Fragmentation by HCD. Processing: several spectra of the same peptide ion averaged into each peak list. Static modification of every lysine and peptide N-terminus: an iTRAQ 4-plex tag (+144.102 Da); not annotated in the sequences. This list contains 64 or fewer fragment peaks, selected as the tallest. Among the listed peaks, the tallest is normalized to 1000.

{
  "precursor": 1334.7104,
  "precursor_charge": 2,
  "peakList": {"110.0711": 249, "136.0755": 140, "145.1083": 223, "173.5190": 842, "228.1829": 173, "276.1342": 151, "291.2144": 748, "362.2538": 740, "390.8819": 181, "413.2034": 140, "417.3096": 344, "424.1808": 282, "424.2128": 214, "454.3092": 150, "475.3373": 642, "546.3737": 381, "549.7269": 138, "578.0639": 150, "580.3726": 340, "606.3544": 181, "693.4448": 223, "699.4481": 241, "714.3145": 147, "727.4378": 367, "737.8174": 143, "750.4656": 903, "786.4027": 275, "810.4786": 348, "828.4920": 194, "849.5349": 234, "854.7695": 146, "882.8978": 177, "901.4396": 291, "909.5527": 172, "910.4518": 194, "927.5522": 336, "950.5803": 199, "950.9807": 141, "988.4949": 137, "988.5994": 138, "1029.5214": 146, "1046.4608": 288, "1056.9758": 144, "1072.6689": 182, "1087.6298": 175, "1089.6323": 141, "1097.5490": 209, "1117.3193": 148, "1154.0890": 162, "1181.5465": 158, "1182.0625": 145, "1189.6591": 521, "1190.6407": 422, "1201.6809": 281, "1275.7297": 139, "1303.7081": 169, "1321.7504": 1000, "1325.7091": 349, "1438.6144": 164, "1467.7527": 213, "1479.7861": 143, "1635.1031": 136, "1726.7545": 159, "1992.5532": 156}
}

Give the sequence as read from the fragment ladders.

Precursor neutral mass is 2667.406 Da (m/z 1334.7104, charge state 2+).

y ladder from the C-terminus, baseline water + proton = 19.018:
y1 291.2144: +272.1966 = K(+144.10)
y2 362.2538: +71.0394 = A
y3 475.3373: +113.0835 = L/I
y4 546.3737: +71.0364 = A
y5 693.4448: +147.0711 = F
y6 750.4656: +57.0208 = G
y7 849.5349: +99.0693 = V
y8 950.5803: +101.0454 = T
y9 1087.6298: +137.0495 = H
y10 1201.6809: +114.0511 = N
y12 1479.7861: +278.1052 = possibly D + Y, or F + M (order not shown)
From the final y ion to the whole peptide (MH+): 1188.63 = a gap, not read here

Reading the b ions from the N-terminus, with a proton (1.007) as the start:
b1 417.3096: +416.3023 = K(+144.10) with the terminal +144.10
b2 580.3726: +163.0630 = Y
b3 727.4378: +147.0652 = F
b4 828.4920: +101.0542 = T
b5 927.5522: +99.0602 = V
b7 1189.6591: +262.1069 = possibly D + F (order not shown)
b9 1467.7527: +278.0936 = possibly D + Y, or F + M, or M + M(+15.99) (order not shown)

Sequence with mass gaps: KYFTV<262.1069><278.0936>NHTVGFALAK. Any L could be I.

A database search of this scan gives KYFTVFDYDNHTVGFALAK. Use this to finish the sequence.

FD accounts for the 262.1069 gap (calc. 262.095).
YD accounts for the 278.0936 gap (calc. 278.090).
Its calculated mass is 2667.406 Da, and the precursor gives 2667.406.

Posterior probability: 99%
Matched peaks: 291.2144 is y1, 362.2538 is y2, 475.3373 is y3, 546.3737 is y4, 693.4448 is y5, 750.4656 is y6, 849.5349 is y7, 950.5803 is y8, 1087.6298 is y9, 1201.6809 is y10, 1479.7861 is y12, 417.3096 is b1, 580.3726 is b2, 727.4378 is b3, 828.4920 is b4, 927.5522 is b5, 1189.6591 is b7, 1467.7527 is b9, 910.4518 is b12^2+, 988.4949 is b14^2+, 1097.5490 is b16^2+, 1154.0890 is b17^2+, 810.4786 is b4-18, 909.5527 is b5-18, 901.4396 is b12-18^2+, 950.9807 is b13-18^2+, 699.4481 is a3, 1325.7091 is parent-18^2+, 276.1342 is internal GFA, 110.0711 is immonium H, 136.0755 is immonium Y, 145.1083 is cleaved tag